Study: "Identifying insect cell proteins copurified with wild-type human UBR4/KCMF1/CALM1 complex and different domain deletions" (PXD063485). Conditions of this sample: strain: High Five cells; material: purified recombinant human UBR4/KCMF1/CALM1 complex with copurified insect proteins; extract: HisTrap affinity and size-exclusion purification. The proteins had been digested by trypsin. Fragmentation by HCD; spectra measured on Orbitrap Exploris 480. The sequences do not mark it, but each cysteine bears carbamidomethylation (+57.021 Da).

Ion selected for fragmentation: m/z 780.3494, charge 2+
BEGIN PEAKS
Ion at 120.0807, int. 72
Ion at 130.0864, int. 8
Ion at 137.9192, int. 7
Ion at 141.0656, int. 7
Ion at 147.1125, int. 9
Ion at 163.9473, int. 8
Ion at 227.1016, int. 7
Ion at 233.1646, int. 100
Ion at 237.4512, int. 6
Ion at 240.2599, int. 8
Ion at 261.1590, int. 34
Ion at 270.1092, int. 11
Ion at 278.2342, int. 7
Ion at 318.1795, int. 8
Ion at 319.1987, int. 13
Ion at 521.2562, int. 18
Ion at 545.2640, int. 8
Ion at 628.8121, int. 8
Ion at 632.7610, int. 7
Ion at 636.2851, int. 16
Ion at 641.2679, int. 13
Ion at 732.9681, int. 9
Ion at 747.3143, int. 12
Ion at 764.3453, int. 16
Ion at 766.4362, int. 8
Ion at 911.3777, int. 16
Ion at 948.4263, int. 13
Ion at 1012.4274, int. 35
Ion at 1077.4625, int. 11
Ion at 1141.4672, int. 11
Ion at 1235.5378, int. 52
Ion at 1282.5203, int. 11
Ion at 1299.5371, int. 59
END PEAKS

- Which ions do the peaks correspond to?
  imm(F) (120.0807), y1-NH3 (130.0864), y1 (147.1125), a2 (233.1646), b2 (261.1590), b3 (318.1795), y3 (319.1987), y5 (521.2562), y6 (636.2851), y12-H2O++ (641.2679), y7-NH3 (747.3143), y7 (764.3453), y8 (911.3777), y9-CH4SO (948.4263), y9 (1012.4274), y10-CH4SO (1077.4625), y10 (1141.4672), y12-CH4SO (1235.5378), y12-NH3 (1282.5203), y12 (1299.5371)

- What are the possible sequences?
  FIGTETM[+15.9949]QDSDTAK [very strong, 99%]